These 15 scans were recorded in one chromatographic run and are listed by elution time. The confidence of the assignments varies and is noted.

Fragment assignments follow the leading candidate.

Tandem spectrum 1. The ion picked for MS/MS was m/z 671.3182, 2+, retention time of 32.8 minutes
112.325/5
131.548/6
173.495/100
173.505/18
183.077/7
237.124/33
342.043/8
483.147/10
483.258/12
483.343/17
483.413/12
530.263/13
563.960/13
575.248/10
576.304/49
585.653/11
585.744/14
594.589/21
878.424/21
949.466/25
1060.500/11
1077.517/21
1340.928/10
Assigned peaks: 237.12 a2, 530.26 y11-18^2+, 576.30 y6, 878.42 y9, 949.47 y10, 1060.50 y11-17, 1077.52 y11
Peptide matches:
- TYQASSQPGSTSK [fairly high]

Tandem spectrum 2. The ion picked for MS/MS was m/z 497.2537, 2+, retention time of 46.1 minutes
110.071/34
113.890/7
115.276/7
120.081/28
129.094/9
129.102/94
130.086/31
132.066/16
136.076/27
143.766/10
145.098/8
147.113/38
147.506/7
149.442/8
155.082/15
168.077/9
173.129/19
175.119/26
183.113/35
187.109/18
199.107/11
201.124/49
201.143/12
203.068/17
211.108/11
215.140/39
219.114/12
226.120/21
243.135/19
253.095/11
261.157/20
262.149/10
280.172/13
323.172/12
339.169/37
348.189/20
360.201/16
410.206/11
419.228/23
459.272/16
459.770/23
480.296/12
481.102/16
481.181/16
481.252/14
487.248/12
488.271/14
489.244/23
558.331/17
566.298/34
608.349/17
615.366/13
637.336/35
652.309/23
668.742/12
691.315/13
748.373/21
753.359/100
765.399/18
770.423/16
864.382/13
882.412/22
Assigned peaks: 120.08 immonium F, 129.10 y1-18, 130.09 y1-17, 147.11 y1, 201.12 a2, 211.11 b2-18, 261.16 y2, 339.17 b3-18, 348.19 y3, 410.21 b4-18, 419.23 y4, 566.30 y5, 637.34 y6, 748.37 y7-17, 765.40 y7
Peptide matches:
- EVQAFASNK [high]

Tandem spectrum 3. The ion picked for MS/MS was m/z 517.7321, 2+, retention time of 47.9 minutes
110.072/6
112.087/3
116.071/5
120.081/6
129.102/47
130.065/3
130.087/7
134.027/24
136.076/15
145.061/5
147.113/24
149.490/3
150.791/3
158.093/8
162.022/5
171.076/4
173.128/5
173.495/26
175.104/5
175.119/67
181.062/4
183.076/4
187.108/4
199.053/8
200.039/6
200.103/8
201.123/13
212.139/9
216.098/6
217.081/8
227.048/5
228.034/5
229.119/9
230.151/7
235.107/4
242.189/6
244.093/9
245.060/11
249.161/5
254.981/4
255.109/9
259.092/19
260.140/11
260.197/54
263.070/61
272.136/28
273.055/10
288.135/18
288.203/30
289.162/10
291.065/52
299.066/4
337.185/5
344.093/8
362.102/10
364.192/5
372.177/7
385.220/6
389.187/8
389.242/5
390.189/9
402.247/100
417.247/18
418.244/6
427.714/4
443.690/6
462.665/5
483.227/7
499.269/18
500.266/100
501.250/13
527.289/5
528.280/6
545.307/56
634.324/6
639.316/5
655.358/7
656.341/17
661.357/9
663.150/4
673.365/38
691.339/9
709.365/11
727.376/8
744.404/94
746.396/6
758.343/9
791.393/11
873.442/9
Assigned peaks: 112.09 immonium R-17, 134.03 a1, 158.09 y1-17, 175.12 y1, 263.07 a2, 273.06 b2-18, 288.20 y2, 291.07 b2, 337.19 y5^2+, 344.09 b3-18, 362.10 b3, 364.19 y6-17^2+, 417.25 y3, 527.29 y4-18, 528.28 y4-17, 545.31 y4, 655.36 y5-18, 656.34 y5-17, 673.37 y5, 727.38 y6-17, 744.40 y6, 873.44 y7
Peptide matches:
- C(+58.01)EAQQELR [high]

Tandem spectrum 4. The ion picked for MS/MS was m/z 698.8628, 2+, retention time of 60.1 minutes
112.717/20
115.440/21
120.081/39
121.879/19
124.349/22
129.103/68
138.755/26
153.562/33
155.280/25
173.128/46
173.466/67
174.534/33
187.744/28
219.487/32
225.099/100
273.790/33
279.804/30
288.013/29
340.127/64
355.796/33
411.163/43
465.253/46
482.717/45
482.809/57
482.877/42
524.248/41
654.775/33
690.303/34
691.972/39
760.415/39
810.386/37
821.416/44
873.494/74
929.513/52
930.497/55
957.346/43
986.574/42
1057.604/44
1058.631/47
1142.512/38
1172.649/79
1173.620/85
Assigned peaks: 129.10 y1-18, 225.10 b2, 340.13 b3, 411.16 b4, 524.25 b5, 873.49 y7, 986.57 y8, 1057.60 y9, 1172.65 y10
Peptide matches:
- SHDAIIDDLNRK [fairly high]

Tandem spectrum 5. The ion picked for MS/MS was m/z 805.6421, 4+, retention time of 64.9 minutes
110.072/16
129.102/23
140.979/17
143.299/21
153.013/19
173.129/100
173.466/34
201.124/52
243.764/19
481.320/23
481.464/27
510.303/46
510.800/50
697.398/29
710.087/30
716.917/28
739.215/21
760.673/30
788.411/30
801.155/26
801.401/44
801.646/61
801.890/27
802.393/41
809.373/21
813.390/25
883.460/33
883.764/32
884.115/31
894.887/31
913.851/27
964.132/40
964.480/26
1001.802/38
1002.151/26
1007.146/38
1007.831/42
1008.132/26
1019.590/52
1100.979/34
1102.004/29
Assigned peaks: 110.07 immonium H, 129.10 y1-18, 173.13 a2, 201.12 b2, 510.30 y9^2+, 510.80 y9^2+ isotope, 697.40 y6, 716.92 y13^2+, 801.16 parent-18^4+, 801.40 parent-17^4+, 801.65 parent-17^4+ isotope, 801.89 parent-17^4+ 2nd isotope, 964.13 y25^3+, 1007.15 y26^3+, 1019.59 y9, 1100.98 b19^2+
Peptide matches:
- SLENETLNKEEDC(+58.01)HSPTSKPPKPDQPLK [low]

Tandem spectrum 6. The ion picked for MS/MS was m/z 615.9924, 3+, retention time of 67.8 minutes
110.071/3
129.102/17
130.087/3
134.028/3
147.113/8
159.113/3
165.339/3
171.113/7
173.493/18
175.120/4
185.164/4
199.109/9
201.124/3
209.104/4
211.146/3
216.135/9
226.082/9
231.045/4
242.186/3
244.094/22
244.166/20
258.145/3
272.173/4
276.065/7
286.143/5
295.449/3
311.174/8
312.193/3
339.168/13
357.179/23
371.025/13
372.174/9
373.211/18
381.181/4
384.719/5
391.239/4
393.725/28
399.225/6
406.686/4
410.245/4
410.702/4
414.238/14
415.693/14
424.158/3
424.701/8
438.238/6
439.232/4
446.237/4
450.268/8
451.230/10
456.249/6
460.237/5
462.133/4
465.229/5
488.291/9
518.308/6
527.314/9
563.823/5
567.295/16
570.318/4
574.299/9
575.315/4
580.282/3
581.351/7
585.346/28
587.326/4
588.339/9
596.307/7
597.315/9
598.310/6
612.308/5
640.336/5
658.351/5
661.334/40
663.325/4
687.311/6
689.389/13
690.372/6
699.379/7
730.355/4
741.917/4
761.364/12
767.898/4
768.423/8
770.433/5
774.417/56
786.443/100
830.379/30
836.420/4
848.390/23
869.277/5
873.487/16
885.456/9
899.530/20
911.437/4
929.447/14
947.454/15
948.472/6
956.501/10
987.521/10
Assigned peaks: 129.10 y1-18, 130.09 y1-17, 147.11 y1, 171.11 a2, 199.11 b2, 258.15 y2-18, 286.14 int(PTS), 312.19 b3, 373.21 y3, 384.72 y7-18^2+, 393.73 y7^2+, 399.23 b4, 414.24 int(PTSK), 450.27 y8^2+, 588.34 y5, 596.31 b6-18, 640.34 int(PTSKPE), 689.39 y6, 761.36 b7, 767.90 y14^2+, 768.42 y7-18, 786.44 y7, 830.38 b8-18, 848.39 b8, 899.53 y8, 929.45 b9-18, 947.45 b9
Peptide matches:
- TPLSQSM(+15.99)SVLPTSKPEK [high]
Looks chimeric with: ENLVISTSNPR/2 at m/z 615.33, with 175.12 y1, 244.09 b2, 272.17 y2, 357.18 b3, 456.25 b4, 574.30 y5, 661.33 y6, 774.42 y7, 873.49 y8

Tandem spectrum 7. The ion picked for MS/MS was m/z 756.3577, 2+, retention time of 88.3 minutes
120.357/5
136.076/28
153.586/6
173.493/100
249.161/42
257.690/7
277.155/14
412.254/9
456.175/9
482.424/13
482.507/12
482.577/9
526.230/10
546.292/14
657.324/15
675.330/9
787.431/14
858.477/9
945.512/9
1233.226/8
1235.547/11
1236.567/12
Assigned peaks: 136.08 immonium Y, 249.16 a2, 277.16 b2, 546.29 y5, 657.32 y6-17, 787.43 y7, 858.48 y8, 945.51 y9, 1235.55 y11
Peptide matches:
- YLEC(+58.01)SALQQDGVK [fairly high]

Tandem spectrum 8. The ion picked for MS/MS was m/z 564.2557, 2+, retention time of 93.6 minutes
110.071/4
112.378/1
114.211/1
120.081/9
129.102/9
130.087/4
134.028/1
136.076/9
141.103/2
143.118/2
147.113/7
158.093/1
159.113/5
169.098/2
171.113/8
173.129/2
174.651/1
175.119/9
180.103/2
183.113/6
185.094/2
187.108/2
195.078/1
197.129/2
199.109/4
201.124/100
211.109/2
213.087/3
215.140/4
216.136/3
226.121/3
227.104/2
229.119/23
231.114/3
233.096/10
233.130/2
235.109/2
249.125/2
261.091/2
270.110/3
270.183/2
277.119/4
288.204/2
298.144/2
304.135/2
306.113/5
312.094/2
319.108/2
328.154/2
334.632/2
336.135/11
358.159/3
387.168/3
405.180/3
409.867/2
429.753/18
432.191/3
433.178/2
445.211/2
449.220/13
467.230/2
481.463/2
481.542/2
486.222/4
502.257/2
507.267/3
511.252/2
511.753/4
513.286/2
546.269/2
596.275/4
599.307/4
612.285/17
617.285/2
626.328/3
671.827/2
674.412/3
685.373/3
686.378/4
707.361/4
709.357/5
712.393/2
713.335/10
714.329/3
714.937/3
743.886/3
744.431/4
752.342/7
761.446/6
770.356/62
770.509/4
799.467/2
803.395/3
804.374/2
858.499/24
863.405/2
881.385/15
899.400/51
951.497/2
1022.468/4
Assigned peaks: 136.08 immonium Y, 158.09 y1-17, 175.12 y1, 201.12 a2, 211.11 b2-18, 229.12 b2, 319.11 y2-17, 336.14 y2, 358.16 b3, 432.19 y3-17, 449.22 y3, 612.29 y4, 713.34 y5, 752.34 y6-18, 770.36 y6, 881.39 y7-18, 899.40 y7
Peptide matches:
- DLEGTYLC(+58.01)R [high]
Looks chimeric with: IGVPSATEIIK/2 at m/z 564.34, with 147.11 y1, 171.11 b2, 270.18 b3, 674.41 y6, 761.45 y7, 858.50 y8

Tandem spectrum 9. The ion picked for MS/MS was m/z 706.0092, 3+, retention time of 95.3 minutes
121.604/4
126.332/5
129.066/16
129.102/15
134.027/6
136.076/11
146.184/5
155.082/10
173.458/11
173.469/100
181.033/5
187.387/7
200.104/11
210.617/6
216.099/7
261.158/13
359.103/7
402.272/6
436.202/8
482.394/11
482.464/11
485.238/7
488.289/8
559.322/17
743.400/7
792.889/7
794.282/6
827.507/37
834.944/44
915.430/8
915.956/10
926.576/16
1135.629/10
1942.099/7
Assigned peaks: 129.07 b2, 129.10 y1-18, 136.08 immonium Y, 200.10 b3, 216.10 int(GAS), 261.16 y2, 488.29 y4, 559.32 y5, 834.94 y16^2+
Peptide matches:
- AGASC(+58.01)PSGGHVADIYLANINK [fairly high]

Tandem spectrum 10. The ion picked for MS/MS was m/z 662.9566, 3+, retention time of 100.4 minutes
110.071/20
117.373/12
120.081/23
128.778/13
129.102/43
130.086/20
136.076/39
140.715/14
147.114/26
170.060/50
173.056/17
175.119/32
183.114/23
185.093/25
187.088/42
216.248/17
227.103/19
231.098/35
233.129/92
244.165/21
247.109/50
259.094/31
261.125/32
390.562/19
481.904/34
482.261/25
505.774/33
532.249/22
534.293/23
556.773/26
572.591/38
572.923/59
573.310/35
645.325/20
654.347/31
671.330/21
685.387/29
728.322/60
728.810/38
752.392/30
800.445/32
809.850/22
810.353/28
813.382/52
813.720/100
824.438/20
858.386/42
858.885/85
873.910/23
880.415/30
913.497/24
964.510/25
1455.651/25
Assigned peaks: 110.07 immonium H, 120.08 immonium F, 129.10 y1-18, 130.09 y1-17, 136.08 immonium Y, 147.11 y1, 173.06 b2, 482.26 y8^2+, 532.25 b5, 572.59 y14^3+, 572.92 y14^3+ isotope, 728.32 y12^2+, 800.45 y7, 809.85 y13^2+, 810.35 y13^2+ isotope, 858.39 y14^2+, 858.89 y14^2+ isotope, 1455.65 y12
Peptide matches:
- DGVPYC(+58.01)ESDYHAQFGIK [fairly high]

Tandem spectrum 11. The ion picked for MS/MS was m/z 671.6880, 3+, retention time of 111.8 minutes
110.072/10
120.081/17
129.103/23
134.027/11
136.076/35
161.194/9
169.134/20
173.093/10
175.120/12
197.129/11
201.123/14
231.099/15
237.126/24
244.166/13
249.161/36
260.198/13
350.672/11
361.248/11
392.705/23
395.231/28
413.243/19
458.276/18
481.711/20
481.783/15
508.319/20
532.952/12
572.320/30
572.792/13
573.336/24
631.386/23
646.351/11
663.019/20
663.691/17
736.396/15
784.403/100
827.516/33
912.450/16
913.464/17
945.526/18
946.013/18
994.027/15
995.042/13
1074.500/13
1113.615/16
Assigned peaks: 120.08 immonium F, 175.12 y1, 392.71 y7^2+, 458.28 y4, 572.32 y5, 631.39 b5, 784.40 y7, 827.52 b7, 912.45 y8
Peptide matches:
- LKELFPVLC(+58.01)QPDNPSVR [fairly high]

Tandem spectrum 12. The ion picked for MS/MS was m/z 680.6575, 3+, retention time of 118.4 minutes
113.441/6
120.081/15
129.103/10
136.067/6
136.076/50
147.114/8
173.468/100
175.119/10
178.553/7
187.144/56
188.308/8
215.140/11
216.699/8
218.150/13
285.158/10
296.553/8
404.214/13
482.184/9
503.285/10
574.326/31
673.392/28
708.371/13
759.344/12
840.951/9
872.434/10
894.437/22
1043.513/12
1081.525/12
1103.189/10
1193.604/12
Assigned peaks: 129.10 y1-18, 136.08 immonium Y, 147.11 y1, 218.15 y2, 285.16 int(LGN), 404.21 y4, 503.29 y5, 574.33 y6, 673.39 y7, 759.34 b6, 872.43 b7, 894.44 y16-18^2+, 1043.51 b9
Peptide matches:
- AYC(+58.01)HILLGNYC(+58.01)VAVADAK [high]

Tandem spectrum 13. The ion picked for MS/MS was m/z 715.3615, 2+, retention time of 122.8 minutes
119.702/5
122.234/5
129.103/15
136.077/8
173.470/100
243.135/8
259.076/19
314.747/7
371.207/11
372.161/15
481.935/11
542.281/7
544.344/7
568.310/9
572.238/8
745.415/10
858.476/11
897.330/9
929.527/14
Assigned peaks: 129.10 y1-18, 259.08 b2, 371.21 y3, 372.16 b3, 572.24 b5, 745.42 y6, 858.48 y7, 929.53 y8
Peptide matches:
- (-17.03)-QM(+15.99)LEALNFLHSK [fairly high]

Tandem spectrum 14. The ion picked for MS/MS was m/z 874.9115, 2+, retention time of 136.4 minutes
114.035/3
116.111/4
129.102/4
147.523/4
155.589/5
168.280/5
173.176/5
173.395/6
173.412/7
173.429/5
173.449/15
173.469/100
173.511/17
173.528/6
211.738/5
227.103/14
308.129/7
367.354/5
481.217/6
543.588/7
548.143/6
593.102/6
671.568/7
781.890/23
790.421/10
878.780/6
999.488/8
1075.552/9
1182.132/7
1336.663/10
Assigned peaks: 129.10 y1-18, 308.13 y2, 781.89 y15^2+, 790.42 y7, 1075.55 y10, 1336.66 y13
Peptide matches:
- DAPEGGFDAVLQAAVC(+58.01)K [fairly high]

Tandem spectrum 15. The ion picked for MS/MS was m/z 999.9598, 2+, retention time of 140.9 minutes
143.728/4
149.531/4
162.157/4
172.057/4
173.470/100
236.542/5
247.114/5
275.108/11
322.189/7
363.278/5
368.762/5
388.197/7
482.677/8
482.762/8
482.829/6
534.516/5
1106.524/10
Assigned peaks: 247.11 a2, 275.11 b2, 322.19 y2, 388.20 b3, 1106.52 y9
Peptide matches:
- C(+58.01)LLIDYNPDSQELDFR [fairly high]

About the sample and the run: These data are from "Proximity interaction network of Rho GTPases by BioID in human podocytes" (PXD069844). Origin (species): Homo sapiens. Sample details: material: immortalized podocytes, streptavidin pulldown; treatment: BioID bait Rac1; genotype: wild type. The sample was digested using trypsin. Acquisition instrument: Orbitrap Fusion.